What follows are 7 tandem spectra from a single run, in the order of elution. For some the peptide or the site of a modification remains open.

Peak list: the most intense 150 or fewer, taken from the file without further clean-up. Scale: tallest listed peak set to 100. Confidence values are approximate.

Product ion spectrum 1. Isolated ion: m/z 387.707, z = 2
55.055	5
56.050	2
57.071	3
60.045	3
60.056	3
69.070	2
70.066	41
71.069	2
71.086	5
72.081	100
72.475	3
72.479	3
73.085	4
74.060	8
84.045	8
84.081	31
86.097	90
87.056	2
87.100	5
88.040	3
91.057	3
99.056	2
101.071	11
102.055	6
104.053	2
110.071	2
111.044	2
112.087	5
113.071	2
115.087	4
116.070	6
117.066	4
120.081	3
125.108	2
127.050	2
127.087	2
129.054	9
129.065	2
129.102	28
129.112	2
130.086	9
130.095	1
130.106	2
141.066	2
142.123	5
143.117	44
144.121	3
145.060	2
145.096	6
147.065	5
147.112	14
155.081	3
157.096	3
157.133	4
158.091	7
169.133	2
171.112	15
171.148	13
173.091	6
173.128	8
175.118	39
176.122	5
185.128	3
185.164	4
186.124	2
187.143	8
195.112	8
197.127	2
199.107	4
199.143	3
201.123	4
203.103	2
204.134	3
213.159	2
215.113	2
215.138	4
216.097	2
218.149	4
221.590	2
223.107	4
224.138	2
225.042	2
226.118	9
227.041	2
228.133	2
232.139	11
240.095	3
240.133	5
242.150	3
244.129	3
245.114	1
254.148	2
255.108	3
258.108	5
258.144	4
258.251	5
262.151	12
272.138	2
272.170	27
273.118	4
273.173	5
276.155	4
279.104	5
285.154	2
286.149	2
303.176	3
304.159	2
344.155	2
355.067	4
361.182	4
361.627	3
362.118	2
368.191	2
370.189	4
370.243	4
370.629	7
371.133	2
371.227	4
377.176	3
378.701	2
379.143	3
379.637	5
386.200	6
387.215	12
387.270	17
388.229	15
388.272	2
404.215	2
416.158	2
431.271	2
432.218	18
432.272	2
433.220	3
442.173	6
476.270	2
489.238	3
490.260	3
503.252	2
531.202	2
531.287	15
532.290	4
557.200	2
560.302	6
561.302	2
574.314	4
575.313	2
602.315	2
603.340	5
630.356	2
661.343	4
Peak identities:
175.118,y1
232.139,y2
361.182,y3
432.218,y4
531.287,y5
630.356,y6
145.060,b2
244.129,b3
158.091,y1-NH3
215.113,y2-NH3
344.155,y3-NH3
127.050,b2-H2O
226.118,b3-H2O
117.066,a2
378.701,precursor-H2O^2
240.095,int(AEG-H2O)
258.108,int(AEG)
60.045,S immonium
72.081,V immonium
84.045,E-H2O immonium
102.055,E immonium
112.087,R-NH3 immonium
129.112,R immonium
73.085,V immonium iso1
176.122,y1 iso1
433.220,y4 iso1
532.290,y5 iso1
What it could be:
1. GSVVAEGR [strong]
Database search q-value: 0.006; From protein: Cytidylate kinase (cmk, A0A0K2G758); Protein's organism: Nitrospira moscoviensis

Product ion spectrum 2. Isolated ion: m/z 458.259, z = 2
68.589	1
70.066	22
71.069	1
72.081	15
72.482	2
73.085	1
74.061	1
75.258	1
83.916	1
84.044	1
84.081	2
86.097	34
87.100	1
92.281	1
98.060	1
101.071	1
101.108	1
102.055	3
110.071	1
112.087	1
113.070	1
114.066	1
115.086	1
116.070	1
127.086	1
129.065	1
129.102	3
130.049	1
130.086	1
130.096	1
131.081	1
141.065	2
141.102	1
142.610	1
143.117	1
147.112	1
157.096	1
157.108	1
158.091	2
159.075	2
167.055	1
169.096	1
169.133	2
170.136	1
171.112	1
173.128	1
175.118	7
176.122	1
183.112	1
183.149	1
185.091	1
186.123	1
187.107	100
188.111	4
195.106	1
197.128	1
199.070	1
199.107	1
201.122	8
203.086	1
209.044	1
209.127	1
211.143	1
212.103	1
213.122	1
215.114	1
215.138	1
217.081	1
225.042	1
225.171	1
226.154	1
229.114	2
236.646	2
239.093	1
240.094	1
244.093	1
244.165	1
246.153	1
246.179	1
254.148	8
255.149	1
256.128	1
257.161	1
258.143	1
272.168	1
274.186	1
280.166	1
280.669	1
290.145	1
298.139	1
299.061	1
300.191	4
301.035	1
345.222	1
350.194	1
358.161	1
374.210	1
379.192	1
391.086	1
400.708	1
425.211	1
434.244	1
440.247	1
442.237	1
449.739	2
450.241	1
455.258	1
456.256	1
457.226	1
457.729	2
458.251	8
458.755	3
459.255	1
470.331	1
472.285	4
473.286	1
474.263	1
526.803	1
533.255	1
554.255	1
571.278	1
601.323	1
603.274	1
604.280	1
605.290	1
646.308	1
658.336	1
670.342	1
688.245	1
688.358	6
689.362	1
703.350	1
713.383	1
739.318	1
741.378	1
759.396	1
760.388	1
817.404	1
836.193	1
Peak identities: nothing assigned
What it could be: no reliable match

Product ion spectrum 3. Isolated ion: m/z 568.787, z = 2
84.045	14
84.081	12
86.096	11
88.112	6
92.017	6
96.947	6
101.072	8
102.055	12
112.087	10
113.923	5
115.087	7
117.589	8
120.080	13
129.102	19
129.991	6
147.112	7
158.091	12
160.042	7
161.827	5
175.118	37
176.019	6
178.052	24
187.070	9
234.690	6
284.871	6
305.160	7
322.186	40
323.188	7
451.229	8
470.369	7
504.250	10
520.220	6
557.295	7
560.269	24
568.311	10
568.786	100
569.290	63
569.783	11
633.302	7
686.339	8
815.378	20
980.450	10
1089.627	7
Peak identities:
175.118,y1
322.186,y2
451.229,y3
980.450,y8
557.295,b5
686.339,b6
815.378,b7
158.091,y1-NH3
305.160,y2-NH3
633.302,y5-H2O
560.269,precursor-NH3^2
568.786,precursor^2
84.045,E-H2O immonium
102.055,E immonium
112.087,R-NH3 immonium
120.080,F immonium
323.188,y2 iso1
569.290,precursor^2 iso1
What it could be:
1. RVETAEEFR [strong]
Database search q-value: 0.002; From protein: Oxygen sensor histidine kinase NreB (NITMOv2_2678, A0A0K2GDQ6); Protein's organism: Nitrospira moscoviensis

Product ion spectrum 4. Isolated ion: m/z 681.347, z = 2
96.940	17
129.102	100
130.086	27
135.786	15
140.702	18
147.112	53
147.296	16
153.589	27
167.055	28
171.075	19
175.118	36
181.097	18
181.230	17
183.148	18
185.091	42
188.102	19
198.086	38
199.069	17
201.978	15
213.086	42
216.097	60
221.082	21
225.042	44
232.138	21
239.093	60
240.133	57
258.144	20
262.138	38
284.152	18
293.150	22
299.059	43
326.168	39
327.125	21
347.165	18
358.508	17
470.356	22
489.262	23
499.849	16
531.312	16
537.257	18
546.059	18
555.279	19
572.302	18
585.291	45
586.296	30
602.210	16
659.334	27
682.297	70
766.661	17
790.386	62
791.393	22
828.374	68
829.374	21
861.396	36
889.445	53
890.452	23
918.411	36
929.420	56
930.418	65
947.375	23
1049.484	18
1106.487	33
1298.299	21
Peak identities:
147.112,y1
262.138,y2
489.262,y4
790.386,y7
889.445,y8
216.097,b2
572.302,b5
659.334,b6
129.102,y1-H2O
130.086,y1-NH3
198.086,b2-H2O
199.069,b2-NH3
327.125,b3-H2O
555.279,b5-NH3
188.102,a2
791.393,y7 iso1
890.452,y8 iso1
What it could be:
1. NTEKVSVDNLDK [very strong]
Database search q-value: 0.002; From protein: S-adenosylmethionine synthase (metK, A0A0K2G880); Protein's organism: Nitrospira moscoviensis

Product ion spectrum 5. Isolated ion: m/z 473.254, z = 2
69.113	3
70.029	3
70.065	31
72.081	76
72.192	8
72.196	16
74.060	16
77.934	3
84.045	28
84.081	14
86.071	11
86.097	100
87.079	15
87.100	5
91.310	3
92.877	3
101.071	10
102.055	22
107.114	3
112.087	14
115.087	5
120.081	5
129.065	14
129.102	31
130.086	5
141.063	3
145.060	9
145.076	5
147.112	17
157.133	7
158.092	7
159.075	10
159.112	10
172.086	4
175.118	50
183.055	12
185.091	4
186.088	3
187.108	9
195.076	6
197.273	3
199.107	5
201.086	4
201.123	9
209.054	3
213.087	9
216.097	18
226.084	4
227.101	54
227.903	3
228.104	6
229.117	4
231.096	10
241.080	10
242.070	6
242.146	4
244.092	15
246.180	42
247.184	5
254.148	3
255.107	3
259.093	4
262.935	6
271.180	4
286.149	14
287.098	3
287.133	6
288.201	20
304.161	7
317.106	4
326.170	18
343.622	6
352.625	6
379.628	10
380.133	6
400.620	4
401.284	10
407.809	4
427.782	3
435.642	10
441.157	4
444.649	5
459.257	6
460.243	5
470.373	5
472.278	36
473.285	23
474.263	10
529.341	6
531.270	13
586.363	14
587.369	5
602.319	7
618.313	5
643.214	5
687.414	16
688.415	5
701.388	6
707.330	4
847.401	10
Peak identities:
175.118,y1
288.201,y2
401.284,y3
529.341,y4
586.363,y5
687.414,y6
259.093,b2
158.092,y1-NH3
241.080,b2-H2O
102.055,a1
231.096,a2
287.133,int(TGQ)
74.060,T immonium
84.045,E-H2O immonium
86.097,L/I immonium
101.071,Q immonium
112.087,R-NH3 immonium
87.100,L/I immonium iso1
587.369,y5 iso1
688.415,y6 iso1
What it could be:
1. EETGQLLR [strong]
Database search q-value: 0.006; From protein: 1-deoxy-D-xylulose-5-phosphate synthase (dxs, A0A0K2G973); Protein's organism: Nitrospira moscoviensis

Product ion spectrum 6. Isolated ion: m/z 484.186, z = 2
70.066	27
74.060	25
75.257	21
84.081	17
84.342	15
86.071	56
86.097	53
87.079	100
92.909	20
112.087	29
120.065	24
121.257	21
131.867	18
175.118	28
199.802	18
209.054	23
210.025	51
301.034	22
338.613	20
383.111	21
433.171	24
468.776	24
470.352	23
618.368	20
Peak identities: nothing assigned
What it could be: unknown

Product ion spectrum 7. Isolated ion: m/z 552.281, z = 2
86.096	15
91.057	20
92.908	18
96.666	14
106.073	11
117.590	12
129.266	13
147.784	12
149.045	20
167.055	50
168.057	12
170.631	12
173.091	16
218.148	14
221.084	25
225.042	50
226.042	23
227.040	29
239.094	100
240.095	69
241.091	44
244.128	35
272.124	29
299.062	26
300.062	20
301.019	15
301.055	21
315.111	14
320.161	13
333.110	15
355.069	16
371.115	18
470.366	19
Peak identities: nothing assigned
What it could be: unassigned

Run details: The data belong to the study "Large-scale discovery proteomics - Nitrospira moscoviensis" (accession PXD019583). The sample was taken from Nitrospira moscoviensis. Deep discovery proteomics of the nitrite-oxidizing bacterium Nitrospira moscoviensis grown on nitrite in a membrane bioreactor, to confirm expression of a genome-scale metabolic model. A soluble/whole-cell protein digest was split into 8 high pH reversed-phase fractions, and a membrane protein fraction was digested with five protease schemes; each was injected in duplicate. Experimental condition: run type: fraction series; strain: M-1; genome: NZ_CP011801.1; material: cells; medium: NOB mineral salts medium with nitrite; setting: membrane bioreactor, steady state; extract: soluble protein fraction, high pH reversed-phase fractionated; fraction: high pH fraction 1. The proteins had been digested by trypsin. Which instrument? Q Exactive.